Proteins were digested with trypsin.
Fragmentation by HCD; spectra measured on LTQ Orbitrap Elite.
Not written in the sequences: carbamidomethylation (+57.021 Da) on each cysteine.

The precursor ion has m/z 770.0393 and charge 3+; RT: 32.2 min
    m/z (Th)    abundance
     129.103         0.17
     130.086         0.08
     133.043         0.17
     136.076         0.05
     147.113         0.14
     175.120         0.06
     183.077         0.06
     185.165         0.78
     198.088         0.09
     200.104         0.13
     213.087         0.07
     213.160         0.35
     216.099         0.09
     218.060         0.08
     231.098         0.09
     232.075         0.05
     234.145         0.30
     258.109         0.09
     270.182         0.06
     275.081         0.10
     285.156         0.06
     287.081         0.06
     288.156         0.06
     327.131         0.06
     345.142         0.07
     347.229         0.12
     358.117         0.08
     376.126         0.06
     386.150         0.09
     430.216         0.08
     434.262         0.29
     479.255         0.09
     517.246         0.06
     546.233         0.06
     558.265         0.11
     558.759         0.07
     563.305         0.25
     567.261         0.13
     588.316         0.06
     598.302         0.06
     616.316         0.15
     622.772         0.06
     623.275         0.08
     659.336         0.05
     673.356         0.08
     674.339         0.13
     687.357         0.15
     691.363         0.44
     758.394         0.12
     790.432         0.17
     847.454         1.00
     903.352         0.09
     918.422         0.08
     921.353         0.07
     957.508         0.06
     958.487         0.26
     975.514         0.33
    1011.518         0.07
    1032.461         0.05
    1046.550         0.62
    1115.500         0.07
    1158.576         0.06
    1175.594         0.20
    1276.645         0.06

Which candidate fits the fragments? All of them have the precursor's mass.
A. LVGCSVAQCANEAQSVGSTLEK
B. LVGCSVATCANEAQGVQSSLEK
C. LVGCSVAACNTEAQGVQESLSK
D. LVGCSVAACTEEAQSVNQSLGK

Option C, LVGCSVAACNTEAQGVQESLSK.

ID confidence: near certain
Annotation: 147.113: y(1), 234.145: y(2), 347.229: y(3), 434.262: y(4), 563.305: y(5), 691.363: y(6), 790.432: y(7), 847.454: y(8), 975.514: y(9), 1046.550: y(10), 1175.594: y(11), 1276.645: y(12), 213.160: b(2), 270.182: b(3), 430.216: b(4), 517.246: b(5), 616.316: b(6), 687.357: b(7), 758.394: b(8), 918.422: b(9), 1032.461: b(10), 129.103: y(1)-H2O, 130.086: y(1)-NH3, 673.356: y(6)-H2O, 674.339: y(6)-NH3, 957.508: y(9)-H2O, 958.487: y(9)-NH3, 479.255: y(9)-H2O++, 1158.576: y(11)-NH3, 598.302: b(6)-H2O, 1115.500: b(11)-H2O, 185.165: a(2), 588.316: a(6), 198.088: internal NT-H2O, 200.104: internal AQ, 213.087: internal TE-H2O, 216.099: internal NT, 218.060: internal GC, 231.098: internal TE, 232.075: internal AC, 258.109: internal QE, 275.081: internal CN, 285.156: internal QGV, 288.156: internal SLS, 327.131: internal NTE-H2O, 345.142: internal NTE, 358.117: internal CNT-H2O, 376.126: internal CNT, 133.043: Imm-C(cam)